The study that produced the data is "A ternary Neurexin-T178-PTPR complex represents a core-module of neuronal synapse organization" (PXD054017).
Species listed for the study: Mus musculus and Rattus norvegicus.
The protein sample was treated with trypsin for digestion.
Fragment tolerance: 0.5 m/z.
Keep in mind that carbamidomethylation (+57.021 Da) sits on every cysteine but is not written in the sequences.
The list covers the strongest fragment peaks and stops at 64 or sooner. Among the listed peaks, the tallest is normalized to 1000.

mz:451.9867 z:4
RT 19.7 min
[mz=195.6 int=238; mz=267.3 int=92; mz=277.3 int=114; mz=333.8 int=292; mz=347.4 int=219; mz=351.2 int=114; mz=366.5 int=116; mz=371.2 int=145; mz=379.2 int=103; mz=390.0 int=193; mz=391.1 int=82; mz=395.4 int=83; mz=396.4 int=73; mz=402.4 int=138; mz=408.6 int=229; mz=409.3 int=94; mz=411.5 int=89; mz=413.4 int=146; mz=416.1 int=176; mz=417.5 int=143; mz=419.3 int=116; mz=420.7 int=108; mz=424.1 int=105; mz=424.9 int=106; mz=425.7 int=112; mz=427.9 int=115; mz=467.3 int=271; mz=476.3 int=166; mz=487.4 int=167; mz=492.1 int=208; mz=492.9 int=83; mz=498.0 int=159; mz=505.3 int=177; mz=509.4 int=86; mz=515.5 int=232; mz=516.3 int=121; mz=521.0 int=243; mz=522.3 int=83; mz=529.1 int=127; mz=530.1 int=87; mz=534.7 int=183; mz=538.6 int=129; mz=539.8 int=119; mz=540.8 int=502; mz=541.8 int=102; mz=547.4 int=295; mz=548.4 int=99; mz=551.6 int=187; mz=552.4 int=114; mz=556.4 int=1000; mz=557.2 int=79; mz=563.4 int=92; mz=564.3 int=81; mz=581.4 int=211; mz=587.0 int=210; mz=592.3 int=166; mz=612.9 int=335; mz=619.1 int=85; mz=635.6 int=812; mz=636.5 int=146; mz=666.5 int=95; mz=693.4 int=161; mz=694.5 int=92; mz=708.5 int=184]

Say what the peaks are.
505.3  y4
592.3  y5 +S
693.4  y6 +T
476.3  y8++ +EE
556.4  y9++ +C
612.9  y10++ +I
540.8  y14+++
581.4  b6
427.9  b8++ +IC
708.5  b13++
563.4  b6-H2O

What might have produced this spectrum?
GKKPGIICEETSDSKR (confidence 99%)

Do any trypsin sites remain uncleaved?
2, located after K2 and K15.